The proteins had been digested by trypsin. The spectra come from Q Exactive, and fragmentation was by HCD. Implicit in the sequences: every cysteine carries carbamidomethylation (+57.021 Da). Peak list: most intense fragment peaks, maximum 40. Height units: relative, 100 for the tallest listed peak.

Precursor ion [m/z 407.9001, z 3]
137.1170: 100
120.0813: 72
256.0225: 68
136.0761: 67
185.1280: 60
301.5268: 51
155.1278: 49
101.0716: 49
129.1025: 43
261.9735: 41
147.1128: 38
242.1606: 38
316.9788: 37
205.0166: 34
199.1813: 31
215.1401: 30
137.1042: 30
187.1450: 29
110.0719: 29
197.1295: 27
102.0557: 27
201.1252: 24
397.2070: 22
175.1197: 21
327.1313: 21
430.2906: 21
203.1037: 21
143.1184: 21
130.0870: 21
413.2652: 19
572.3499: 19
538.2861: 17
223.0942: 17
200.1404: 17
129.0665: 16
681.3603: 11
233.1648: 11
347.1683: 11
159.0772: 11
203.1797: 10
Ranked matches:
  K[Label:13C(6)15N(2)]YLQPDNLSK[Label:13C(6)15N(2)] (0.45)
Assigned peaks:
137.1170: 100 <y1-H2O>
120.0813: 72 <none>
256.0225: 68 <none>
136.0761: 67 <immonium Y>
185.1280: 60 <none>
301.5268: 51 <none>
155.1278: 49 <y1>
101.0716: 49 <immonium Q>
129.1025: 43 <none>
261.9735: 41 <none>
147.1128: 38 <none>
242.1606: 38 <y2>
316.9788: 37 <none>
205.0166: 34 <none>
199.1813: 31 <none>
215.1401: 30 <none>
137.1042: 30 <none>
187.1450: 29 <none>
110.0719: 29 <none>
197.1295: 27 <none>
102.0557: 27 <none>
201.1252: 24 <none>
397.2070: 22 <none>
175.1197: 21 <none>
327.1313: 21 <none>
430.2906: 21 <none>
203.1037: 21 <none>
143.1184: 21 <none>
130.0870: 21 <none>
413.2652: 19 <b3>
572.3499: 19 <none>
538.2861: 17 <none>
223.0942: 17 <none>
200.1404: 17 <none>
129.0665: 16 <none>
681.3603: 11 <y6>
233.1648: 11 <none>
347.1683: 11 <none>
159.0772: 11 <none>
203.1797: 10 <none>